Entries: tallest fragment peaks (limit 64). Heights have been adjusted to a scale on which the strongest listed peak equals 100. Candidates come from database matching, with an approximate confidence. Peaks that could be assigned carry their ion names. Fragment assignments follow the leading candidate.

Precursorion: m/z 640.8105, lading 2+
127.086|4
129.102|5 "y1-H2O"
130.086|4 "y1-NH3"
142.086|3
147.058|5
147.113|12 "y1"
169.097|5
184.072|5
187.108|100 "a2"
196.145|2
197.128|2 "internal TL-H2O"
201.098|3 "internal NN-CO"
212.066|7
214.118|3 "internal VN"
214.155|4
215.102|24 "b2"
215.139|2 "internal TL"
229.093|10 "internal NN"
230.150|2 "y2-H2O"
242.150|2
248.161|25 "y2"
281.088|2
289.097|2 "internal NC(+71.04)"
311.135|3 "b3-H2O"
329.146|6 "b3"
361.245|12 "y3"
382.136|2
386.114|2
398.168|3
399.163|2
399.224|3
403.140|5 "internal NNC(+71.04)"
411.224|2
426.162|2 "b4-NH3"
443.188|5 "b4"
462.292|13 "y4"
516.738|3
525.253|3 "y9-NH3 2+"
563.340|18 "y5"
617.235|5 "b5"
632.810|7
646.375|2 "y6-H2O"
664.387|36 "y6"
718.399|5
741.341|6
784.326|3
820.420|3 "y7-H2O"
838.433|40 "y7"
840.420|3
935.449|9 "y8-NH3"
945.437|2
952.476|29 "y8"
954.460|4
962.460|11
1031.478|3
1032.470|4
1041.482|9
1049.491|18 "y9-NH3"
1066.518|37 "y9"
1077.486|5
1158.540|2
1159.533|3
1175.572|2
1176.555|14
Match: DVNNC(+71.04)TTTLTK
Reliability: 0.90
PTMs: propionamide on C5
Chemical formula: C51H89N15O21S
Theoretical neutral mass: 1279.6078 Da
Error: -1.1 ppm
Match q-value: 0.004
Source protein: Two component regulator three Y domain protein (Fjoh_0602, A5FMD2)
Position in protein: 1704-1714
Organism: Flavobacterium johnsoniae

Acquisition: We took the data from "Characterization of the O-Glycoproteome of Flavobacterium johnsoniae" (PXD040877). Source species: Flavobacterium johnsoniae UW101. Sample details: strain: UW101; extract: SDS-PAGE gel bands, trypsin digest. The enzyme used for digestion was trypsin. The experiment used Orbitrap Fusion Lumos as its mass spectrometer.